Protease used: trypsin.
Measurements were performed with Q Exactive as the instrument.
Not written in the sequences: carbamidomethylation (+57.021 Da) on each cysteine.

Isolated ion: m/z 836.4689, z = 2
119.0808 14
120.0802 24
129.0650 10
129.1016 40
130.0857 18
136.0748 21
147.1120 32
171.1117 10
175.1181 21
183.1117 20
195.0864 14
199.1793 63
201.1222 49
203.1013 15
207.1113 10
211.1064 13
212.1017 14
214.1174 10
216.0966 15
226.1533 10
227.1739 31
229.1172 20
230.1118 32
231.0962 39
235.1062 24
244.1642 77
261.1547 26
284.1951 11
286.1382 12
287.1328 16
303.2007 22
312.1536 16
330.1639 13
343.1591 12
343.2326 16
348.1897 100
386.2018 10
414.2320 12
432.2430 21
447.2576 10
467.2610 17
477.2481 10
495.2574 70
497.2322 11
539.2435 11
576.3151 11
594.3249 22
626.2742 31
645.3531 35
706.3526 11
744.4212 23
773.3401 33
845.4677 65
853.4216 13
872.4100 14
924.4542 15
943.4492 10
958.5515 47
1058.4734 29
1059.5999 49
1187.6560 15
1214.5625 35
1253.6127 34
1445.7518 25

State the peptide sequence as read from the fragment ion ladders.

Precursor m/z = 836.4689, charge = 2+, neutral mass = 1670.923 Da.

The y series goes from the C-terminus, and its starting value is water plus a proton (19.018):
y1 147.1120: +128.0942 = K
y(n) 303.2007: +156.0887 = possibly R, or G + V (order not shown)
y(n) 432.2430: +129.0423 = E
y(n) 645.3531: +213.1101 = possibly G + R, or N + V (order not shown)
y(n) 744.4212: +99.0681 = V
y(n) 845.4677: +101.0465 = T
y(n) 958.5515: +113.0838 = L/I
y(n) 1059.5999: +101.0484 = T
y(n) 1187.6560: +128.0561 = Q
y(n) 1445.7518: +258.0958 = a gap consistent with E + E
Remaining mass between the last y ion and MH+: 226.18 = a gap consistent with L/I + L/I

b ladder, starting at 1.007 for a proton, read from the N-terminus:
b2 227.1739: +226.1666 = a gap consistent with L/I + L/I
b3 284.1951: +57.0212 = G

Across the two ladders, b 284.1951 to the complement of y 1187.6560: 201.09 = possibly N + S (order not shown)

These steps get as far as {226.1666}G{201.09}QTLTV{213.1101}E{156.0887}K, leaving the gaps open. Each L may be isoleucine.

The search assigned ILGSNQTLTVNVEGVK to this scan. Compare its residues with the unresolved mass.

IL accounts for the 226.1666 gap (calc. 226.168).
SN accounts for the 201.09 gap (calc. 201.075).
NV accounts for the 213.1101 gap (calc. 213.111).
GV accounts for the 156.0887 gap (calc. 156.090).
Whole peptide: calculated 1670.920 Da, measured 1670.923.

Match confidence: very high
Peaks accounted for: y1 +K = 147.1120; y3 +GV = 303.2007; y4 +E = 432.2430; y6 +NV = 645.3531; y7 +V = 744.4212; y8 +T = 845.4677; y9 +L = 958.5515; y10 +T = 1059.5999; y11 +Q = 1187.6560; y14 +GSN = 1445.7518; b2 +IL = 227.1739; b3 +G = 284.1951; y1-H2O = 129.1016; y1-NH3 = 130.0857; y4-H2O = 414.2320; b5-H2O = 467.2610; a2 = 199.1793; int(VEG) = 286.1382; int(NVE) = 343.1591